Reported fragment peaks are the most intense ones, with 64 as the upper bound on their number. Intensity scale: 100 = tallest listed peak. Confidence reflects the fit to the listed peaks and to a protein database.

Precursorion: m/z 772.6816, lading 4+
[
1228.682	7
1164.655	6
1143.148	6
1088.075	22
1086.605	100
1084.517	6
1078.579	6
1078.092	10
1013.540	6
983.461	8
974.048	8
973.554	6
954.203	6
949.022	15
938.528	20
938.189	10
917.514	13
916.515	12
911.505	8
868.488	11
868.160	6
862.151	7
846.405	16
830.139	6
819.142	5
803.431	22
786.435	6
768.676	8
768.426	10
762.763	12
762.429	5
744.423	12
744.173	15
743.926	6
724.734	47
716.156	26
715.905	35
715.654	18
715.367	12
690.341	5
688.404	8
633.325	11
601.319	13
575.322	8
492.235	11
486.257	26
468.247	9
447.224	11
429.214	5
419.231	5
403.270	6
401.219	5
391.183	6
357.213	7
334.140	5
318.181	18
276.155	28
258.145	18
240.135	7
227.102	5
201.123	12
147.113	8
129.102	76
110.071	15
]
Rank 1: DLKEFGLIPEIIGRLPVLTHMNPLDEK, 0.99
Elemental formula: C141H231N35O40S
Calculated monoisotopic mass: 3086.6838 Da
Backbone bonds with an ion: 18 of 26
Protein match: ATP-dependent Clp protease ATP-binding subunit ClpX (clpX, F0RD58)
Protein positions: 287-313
Marked peaks: {"110.071": "imm(H)", "129.102": "y1-H2O", "147.113": "y1", "201.123": "a2", "227.102": "int(PE)", "258.145": "y2-H2O", "276.155": "y2", "318.181": "int(FGL)", "334.140": "int(EFG)", "357.213": "b3", "391.183": "y3", "447.224": "int(EFGL)", "468.247": "b4-H2O", "486.257": "b4", "492.235": "y8(2+)", "601.319": "y5", "633.325": "b5", "690.341": "b6", "715.367": "y6", "715.654": "y25(4+)", "715.905": "y25(4+) 13C", "716.156": "y25(4+) 13C2", "724.734": "y19(3+)", "743.926": "y26(4+)", "744.173": "y26(4+) 13C", "744.423": "y26(4+) 13C2", "762.429": "y20(3+)", "762.763": "y20(3+) 13C", "768.426": "parent-NH3(4+)", "768.676": "parent-NH3(4+) 13C", "803.431": "b7", "846.405": "y7", "862.151": "b23(3+)", "868.160": "y23(3+)", "868.488": "y23(3+) 13C", "916.515": "b8", "917.514": "b8 13C", "938.189": "b25(3+)", "938.528": "b25(3+) 13C", "973.554": "y17(2+)", "974.048": "y17(2+) 13C", "983.461": "y8", "1078.092": "y19-NH3(2+)", "1084.517": "y9", "1086.605": "y19(2+)", "1143.148": "y20(2+)"}

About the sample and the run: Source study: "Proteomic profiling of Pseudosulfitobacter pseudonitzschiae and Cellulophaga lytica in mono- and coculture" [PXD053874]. Organisms in this study: Cellulophaga lytica and Pseudosulfitobacter pseudonitzschiae. Experimental condition: material: cells from agar colonies; medium: RMAR agar (1.2% agar). Enzyme used for proteolysis: trypsin. Fragmentation by HCD; spectra measured on Orbitrap Exploris 480.